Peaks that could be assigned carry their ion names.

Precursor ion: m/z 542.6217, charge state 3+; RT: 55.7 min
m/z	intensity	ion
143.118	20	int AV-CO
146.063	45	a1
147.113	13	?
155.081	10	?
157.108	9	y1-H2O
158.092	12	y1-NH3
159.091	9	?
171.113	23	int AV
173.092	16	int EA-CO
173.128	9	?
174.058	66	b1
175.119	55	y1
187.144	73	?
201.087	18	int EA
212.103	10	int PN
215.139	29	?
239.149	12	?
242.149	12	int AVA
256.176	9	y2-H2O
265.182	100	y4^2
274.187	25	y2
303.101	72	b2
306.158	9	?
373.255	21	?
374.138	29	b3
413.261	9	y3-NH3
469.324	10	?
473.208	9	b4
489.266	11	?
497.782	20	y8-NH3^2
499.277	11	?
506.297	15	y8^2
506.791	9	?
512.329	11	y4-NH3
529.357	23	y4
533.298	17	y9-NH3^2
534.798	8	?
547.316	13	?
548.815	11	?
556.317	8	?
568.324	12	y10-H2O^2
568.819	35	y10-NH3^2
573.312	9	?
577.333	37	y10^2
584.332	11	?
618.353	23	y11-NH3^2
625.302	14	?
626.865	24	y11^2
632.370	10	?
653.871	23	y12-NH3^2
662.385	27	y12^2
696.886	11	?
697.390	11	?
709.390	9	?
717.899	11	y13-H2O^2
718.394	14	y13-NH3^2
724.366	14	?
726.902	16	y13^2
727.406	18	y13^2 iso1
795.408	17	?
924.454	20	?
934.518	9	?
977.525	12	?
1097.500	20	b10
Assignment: [Acetyl]-MEAVAAPNRDVRVR
Certainty: 0.99
Mods: acetylation on the N-terminus; Molecular formula: C67H116N24O21S; Theoretical neutral mass: 1624.8468 Da; Mass error: -2.1 ppm; Explained intensity: 68%; Bond coverage: 8 of 13; Protein match: Selenocysteine lyase (SCLY, A0A3Q2H2X8); Protein positions: 1-14

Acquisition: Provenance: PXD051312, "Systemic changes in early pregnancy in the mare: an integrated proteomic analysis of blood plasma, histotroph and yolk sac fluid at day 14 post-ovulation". Source species: Equus caballus. The proteins were cleaved with trypsin. Fragmentation | HCD.